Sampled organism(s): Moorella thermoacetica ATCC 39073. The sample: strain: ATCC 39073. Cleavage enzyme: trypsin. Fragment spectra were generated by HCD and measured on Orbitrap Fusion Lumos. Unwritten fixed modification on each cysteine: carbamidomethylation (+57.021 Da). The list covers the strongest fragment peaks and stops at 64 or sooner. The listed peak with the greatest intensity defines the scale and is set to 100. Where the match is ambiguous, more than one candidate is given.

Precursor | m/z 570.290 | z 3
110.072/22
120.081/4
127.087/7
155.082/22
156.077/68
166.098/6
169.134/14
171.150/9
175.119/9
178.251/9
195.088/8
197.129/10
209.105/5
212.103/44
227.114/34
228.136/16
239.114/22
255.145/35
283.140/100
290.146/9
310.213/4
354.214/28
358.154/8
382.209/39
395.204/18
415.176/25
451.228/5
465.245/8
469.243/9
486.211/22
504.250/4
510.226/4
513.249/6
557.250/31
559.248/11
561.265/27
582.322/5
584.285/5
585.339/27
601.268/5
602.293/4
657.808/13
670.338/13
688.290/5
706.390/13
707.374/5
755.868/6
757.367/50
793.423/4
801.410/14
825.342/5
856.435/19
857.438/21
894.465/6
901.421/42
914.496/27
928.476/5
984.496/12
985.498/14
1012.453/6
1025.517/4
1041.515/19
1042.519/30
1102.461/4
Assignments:
| m/z | ion |
|---|---|
| 175.119 | y1 +R |
| 290.146 | y2 +D |
| 559.248 | y5 +GPD |
| 688.290 | y6 +E |
| 825.342 | y7 +H |
| 1102.461 | y9 +NY |
| 601.268 | y10(2+) +V |
| 657.808 | y11(2+) +I |
| 755.868 | y13(2+) +PV |
| 504.250 | y13(3+) |
| 171.150 | a2 |
| 110.072 | imm(H) |
Possible sequences:
* VVPVIVNYHEGPDDR (prob. 0.90)
Elemental formula: C76H117N21O24
Bonds covered: 9 of 14